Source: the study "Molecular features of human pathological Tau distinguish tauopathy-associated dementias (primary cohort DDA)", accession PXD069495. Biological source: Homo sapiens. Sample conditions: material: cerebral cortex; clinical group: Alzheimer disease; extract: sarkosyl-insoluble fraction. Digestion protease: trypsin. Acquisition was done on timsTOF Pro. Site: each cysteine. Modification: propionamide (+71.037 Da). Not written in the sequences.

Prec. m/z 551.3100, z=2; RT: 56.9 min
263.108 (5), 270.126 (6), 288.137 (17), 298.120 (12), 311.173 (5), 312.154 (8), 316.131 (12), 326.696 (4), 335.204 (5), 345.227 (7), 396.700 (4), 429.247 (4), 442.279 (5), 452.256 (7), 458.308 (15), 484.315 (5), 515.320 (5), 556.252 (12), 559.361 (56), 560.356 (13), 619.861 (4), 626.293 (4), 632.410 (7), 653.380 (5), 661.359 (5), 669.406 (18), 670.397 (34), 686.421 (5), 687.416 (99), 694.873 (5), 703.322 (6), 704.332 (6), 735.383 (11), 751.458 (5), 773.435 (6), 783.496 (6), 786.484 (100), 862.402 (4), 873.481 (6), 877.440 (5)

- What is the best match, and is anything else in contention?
  EWVQTIGLR (confident)

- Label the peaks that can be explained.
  {"y(3)": 345.227, "y(4)": 458.308, "y(5)": 559.361, "y(6)": 687.416, "y(7)": 786.484, "b(2)": 316.131, "y(6)-H2O": 669.406, "y(6)-NH3": 670.397, "y(6)-H2O 2+": 335.204, "b(2)-H2O": 298.120, "b(5)-H2O": 626.293, "a(2)": 288.137}

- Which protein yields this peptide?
  Serine/threonine-protein kinase MRCK beta (CDC42BPB, Q9Y5S2), residues 1493 to 1501.

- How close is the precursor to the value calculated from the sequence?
  That is an error of +6.9 ppm, since the calculated m/z is 551.3062.